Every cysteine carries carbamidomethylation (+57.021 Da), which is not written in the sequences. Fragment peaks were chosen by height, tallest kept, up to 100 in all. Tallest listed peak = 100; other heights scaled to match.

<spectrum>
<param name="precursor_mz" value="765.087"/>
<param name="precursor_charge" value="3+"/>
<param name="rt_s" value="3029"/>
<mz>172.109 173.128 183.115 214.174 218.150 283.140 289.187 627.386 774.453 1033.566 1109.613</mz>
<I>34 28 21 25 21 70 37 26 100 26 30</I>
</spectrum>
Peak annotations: 774.453 is b(7), 283.140 is internal PGQ, 289.187 is y(3), 1109.613 is y(11), 627.386 is b(6), 218.150 is y(2)
Candidate sequences: {"KINTAVFPGQQGGPLM[+15.9949]HVIAAK": "weak, 60%"}
Neutral mass: 2292.239 Da

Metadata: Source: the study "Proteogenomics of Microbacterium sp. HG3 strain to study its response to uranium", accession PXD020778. This one is from Microbacterium sp. Conditions of this sample: strain: HG3. Protein cleavage by trypsin. Acquired on Q Exactive HF.